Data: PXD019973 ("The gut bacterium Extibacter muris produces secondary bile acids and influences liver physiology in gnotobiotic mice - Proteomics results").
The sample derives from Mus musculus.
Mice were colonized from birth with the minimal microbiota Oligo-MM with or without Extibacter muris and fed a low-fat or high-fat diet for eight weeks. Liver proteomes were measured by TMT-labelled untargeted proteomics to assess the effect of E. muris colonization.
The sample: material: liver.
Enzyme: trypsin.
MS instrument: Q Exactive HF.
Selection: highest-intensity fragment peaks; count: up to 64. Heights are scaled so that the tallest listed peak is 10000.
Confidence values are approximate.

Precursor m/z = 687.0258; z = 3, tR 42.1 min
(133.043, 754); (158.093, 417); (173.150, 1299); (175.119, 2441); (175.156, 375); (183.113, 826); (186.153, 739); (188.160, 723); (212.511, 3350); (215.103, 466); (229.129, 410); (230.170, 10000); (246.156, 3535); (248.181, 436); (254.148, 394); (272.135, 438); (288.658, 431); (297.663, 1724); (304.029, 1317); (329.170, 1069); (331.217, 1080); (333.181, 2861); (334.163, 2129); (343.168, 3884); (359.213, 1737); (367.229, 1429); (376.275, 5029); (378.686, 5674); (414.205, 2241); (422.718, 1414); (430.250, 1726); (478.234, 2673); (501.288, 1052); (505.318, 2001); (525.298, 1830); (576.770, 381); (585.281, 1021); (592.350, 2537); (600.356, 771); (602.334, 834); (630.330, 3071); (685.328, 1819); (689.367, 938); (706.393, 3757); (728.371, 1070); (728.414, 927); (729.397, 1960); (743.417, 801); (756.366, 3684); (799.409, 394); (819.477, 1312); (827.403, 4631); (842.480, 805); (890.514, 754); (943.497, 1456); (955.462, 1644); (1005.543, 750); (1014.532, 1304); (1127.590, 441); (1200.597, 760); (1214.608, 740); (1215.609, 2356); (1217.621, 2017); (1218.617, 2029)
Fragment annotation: {"376.275": "y1", "505.318": "y2", "592.350": "y3", "706.393": "y4", "819.477": "y5", "890.514": "y6", "1005.543": "y7", "367.229": "b1", "525.298": "b3", "685.328": "b4", "343.168": "b4²⁺", "756.366": "b5", "378.686": "b5²⁺", "827.403": "b6", "414.205": "b6²⁺", "955.462": "b7", "478.234": "b7²⁺", "585.281": "b9²⁺", "689.367": "y4-NH3", "254.148": "b3-H2O²⁺", "334.163": "b4-H2O²⁺", "576.770": "b9-NH3²⁺", "728.371": "a5", "799.409": "a6", "215.103": "int(VD)", "133.043": "immonium C(cam)", "230.170": "cleaved tag"}
Assignment: (tmt)-HGTC(cam)AAQVDALNSEK(tmt) [99%]
Monoisotopic mass: 2058.0570 Da
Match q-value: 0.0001
From protein: Ribonuclease T2-B (Rnaset2b, C0HKG6)
Residues: 122-136
Species: Mus musculus